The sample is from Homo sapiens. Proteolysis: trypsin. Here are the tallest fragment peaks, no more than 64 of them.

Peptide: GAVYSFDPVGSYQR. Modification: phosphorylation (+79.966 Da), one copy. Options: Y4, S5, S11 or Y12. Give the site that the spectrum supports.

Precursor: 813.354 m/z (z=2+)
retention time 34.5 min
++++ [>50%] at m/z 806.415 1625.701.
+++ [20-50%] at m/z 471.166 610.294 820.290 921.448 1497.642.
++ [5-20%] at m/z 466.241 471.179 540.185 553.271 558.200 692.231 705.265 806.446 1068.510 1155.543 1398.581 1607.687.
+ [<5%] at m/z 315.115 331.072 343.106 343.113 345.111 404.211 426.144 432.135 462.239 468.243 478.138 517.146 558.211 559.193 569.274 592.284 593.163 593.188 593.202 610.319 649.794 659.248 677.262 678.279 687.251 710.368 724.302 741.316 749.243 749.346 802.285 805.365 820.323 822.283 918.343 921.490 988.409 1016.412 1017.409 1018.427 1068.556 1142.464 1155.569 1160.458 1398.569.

The site is Y4, and the peptide is written GAVY(ph)SFDPVGSYQR. What is seen for b4 at 471.166 and y10 at 1155.543 fits Y4 and does not fit S5. Ion evidence (y5 at 610.294, y7 at 806.415 and b7 at 820.290) fits Y4, not S11. Compatible with y5 at 610.294, y7 at 806.415 and b7 at 820.290: Y4. Not compatible: Y12.

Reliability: very strong
Fragment matches:
343.106,int. VY(ph)
466.241,y3
471.166,b4
478.138,int. Y(ph)SF
540.185,b5-H2O
553.271,y4
558.200,b5
569.274,y10-H2O²⁺
592.284,y5-H2O
593.163,int. Y(ph)SFD
610.294,y5
687.251,b6-H2O
705.265,b6
802.285,b7-H2O
806.415,y7
820.290,b7
921.448,y8
1016.412,b9
1017.409,b9 13C
1068.510,y9
1142.464,b11-H2O
1155.543,y10
1160.458,b11
1398.569,y11
1497.642,y12
1625.701,prec